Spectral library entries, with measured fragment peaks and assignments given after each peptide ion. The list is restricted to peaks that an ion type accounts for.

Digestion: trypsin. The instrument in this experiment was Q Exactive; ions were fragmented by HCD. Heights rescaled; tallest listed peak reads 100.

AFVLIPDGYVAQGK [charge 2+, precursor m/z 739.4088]
120.0810 15 immonium F
129.1022 4 y1-H2O+
136.0756 8 immonium Y
185.1644 3 VL-CO internal
191.1177 13 a2+
199.1803 4 LI-CO internal
204.1338 3 y2+
213.1596 9 VL internal
219.1127 37 b2+
227.1752 3 LI internal
318.1808 72 b3+
332.1943 10 y3+
360.2277 3 FVL internal
403.2289 11 y4+
403.2720 9 a4+
431.2650 41 b4+
433.1714 3 PDGY internal
467.7331 5 y9++
502.2992 4 y5+
516.3571 4 a5+
544.3530 4 b5+
722.3790 13 y7+
837.4109 3 y8+
916.4506 3 y9-H2O+
917.4408 3 y9-NH3+
934.4618 100 y9+
1047.5472 11 y10+
1160.6235 8 y11+
Estimated confidence: 99%

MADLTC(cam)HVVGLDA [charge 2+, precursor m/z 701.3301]
104.0532 57 immonium M
110.0717 17 immonium H
175.0896 66 a2+
187.0713 39 y2-H2O+
203.0846 38 b2+
205.0817 100 y2+
286.1390 43 GLD internal
318.1114 64 b3+
829.3286 23 b7+
900.4094 20 a8+
928.3976 39 b8+
971.4542 18 y9+
1027.4583 30 b9+
1084.4940 44 b10+
Estimated confidence: 99%

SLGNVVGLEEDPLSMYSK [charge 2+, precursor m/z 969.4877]
136.0756 14 immonium Y
147.1128 8 y1+
173.1282 16 a2+
201.1233 20 b2+
215.1389 28 LE-CO internal
234.1447 11 y2+
243.1317 18 LE internal
271.1399 16 GNV internal
355.1615 12 b4-NH3+
372.1878 25 b4+
379.1979 22 y3-H2O+
397.2079 36 y3+
443.2615 18 a5+
453.2455 19 b5-H2O+
454.2300 32 b5-NH3+
471.2563 44 b5+
528.2463 10 y4+
553.2999 14 b6-NH3+
570.3265 16 b6+
610.3228 9 b7-NH3+
615.2795 17 y5+
825.4172 55 y7+
940.4459 16 y8+
960.4803 8 precursor-H2O++
1069.4899 21 y9+
1198.5289 38 y10+
1311.6151 18 y11+
1368.6355 100 y12+
1467.7018 69 y13+
1566.7708 12 y14+
Estimated confidence: 90%